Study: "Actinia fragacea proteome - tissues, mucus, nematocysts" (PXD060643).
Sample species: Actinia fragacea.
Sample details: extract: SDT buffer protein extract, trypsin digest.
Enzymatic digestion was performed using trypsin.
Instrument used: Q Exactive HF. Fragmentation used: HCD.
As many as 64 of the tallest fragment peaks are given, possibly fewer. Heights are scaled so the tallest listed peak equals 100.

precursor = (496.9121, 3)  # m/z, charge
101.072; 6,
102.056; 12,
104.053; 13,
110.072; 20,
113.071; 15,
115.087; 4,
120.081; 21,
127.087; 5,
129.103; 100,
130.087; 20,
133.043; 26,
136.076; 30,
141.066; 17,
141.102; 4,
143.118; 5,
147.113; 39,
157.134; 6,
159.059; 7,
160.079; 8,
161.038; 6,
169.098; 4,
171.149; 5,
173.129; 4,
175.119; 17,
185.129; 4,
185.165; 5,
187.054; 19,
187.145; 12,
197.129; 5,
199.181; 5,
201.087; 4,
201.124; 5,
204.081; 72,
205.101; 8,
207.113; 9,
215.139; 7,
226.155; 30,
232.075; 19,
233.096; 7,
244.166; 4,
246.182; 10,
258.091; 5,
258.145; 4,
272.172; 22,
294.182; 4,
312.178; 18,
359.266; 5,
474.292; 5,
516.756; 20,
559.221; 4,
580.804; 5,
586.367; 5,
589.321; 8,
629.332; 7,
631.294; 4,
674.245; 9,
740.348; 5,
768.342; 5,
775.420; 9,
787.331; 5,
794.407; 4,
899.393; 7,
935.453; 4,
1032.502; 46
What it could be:
- C(+57.02)APKPC(+57.02)SVDDIVK (99%)
Modifications: carbamidomethylation on C1 and carbamidomethylation on C6
Formula: C62H105N17O21S2
Precursor error: +2.2 ppm
Explained intensity: 49%
Bond coverage: 10 of 12
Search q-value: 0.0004
Source protein: Uncharacterized protein LOC116296163 isoform X1 (LOC116296163, A0A6P8I4Z4)
Location: 283-295
Precursor neutral mass: 1487.714 Da
Labelled peaks:
101.072; 6 ?,
102.056; 12 ?,
104.053; 13 ?,
110.072; 20 ?,
113.071; 15 ?,
115.087; 4 ?,
120.081; 21 ?,
127.087; 5 ?,
129.103; 100 y1-H2O,
130.087; 20 y1-NH3,
133.043; 26 a1,
136.076; 30 ?,
141.066; 17 ?,
141.102; 4 ?,
143.118; 5 ?,
147.113; 39 y1,
157.134; 6 ?,
159.059; 7 ?,
160.079; 8 ?,
161.038; 6 ?,
169.098; 4 ?,
171.149; 5 ?,
173.129; 4 ?,
175.119; 17 ?,
185.129; 4 ?,
185.165; 5 ?,
187.054; 19 ?,
187.145; 12 ?,
197.129; 5 ?,
199.181; 5 ?,
201.087; 4 ?,
201.124; 5 ?,
204.081; 72 a2,
205.101; 8 ?,
207.113; 9 ?,
215.139; 7 ?,
226.155; 30 ?,
232.075; 19 b2,
233.096; 7 ?,
244.166; 4 ?,
246.182; 10 y2,
258.091; 5 ?,
258.145; 4 ?,
272.172; 22 ?,
294.182; 4 ?,
312.178; 18 ?,
359.266; 5 y3,
474.292; 5 y4,
516.756; 20 y9++,
559.221; 4 internal-PC(+57.02)SVD,
580.804; 5 y10++,
586.367; 5 ?,
589.321; 8 y5,
629.332; 7 y11++,
631.294; 4 ?,
674.245; 9 internal-PC(+57.02)SVDD,
740.348; 5 ?,
768.342; 5 ?,
775.420; 9 y7,
787.331; 5 ?,
794.407; 4 ?,
899.393; 7 ?,
935.453; 4 y8,
1032.502; 46 y9